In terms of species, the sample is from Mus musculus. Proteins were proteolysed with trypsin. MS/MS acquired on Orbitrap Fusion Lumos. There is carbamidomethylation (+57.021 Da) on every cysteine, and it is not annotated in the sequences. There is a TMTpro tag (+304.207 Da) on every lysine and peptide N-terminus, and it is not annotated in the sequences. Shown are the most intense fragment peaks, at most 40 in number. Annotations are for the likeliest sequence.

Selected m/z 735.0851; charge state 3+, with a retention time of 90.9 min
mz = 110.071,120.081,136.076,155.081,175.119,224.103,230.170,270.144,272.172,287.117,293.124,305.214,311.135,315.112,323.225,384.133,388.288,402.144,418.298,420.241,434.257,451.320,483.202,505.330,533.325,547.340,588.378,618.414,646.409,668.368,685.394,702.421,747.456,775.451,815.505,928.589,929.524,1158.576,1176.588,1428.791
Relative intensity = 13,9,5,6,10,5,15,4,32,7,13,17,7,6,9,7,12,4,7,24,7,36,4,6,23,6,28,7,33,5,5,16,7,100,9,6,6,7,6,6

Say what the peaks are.
451.320 y1 +K
588.378 y2 +H
702.421 y3 +N
815.505 y4 +L
928.589 y5 +L
1428.791 y10
420.241 b1 +D
533.325 b2 +L
646.409 b3 +L
775.451 b4 +E
929.524 b6 +PG
1176.588 b8 +CS
685.394 y3-NH3
1158.576 b8-H2O
505.330 a2
618.414 a3
747.456 a4
155.081 internal-PG
315.112 internal-PGC
402.144 internal-PGCS
110.071 imm H
305.214 cleaved tag

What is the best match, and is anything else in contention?
1. DLLEPGCSVLLNHK	firm

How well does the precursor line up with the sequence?
The mass error is +0.3 ppm, as the calculated m/z is 735.0849.

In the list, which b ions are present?
b1, b2, b3, b4, b6 and b8.

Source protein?
26S proteasome regulatory subunit 4 (Psmc1, P62192), residues 142 to 155.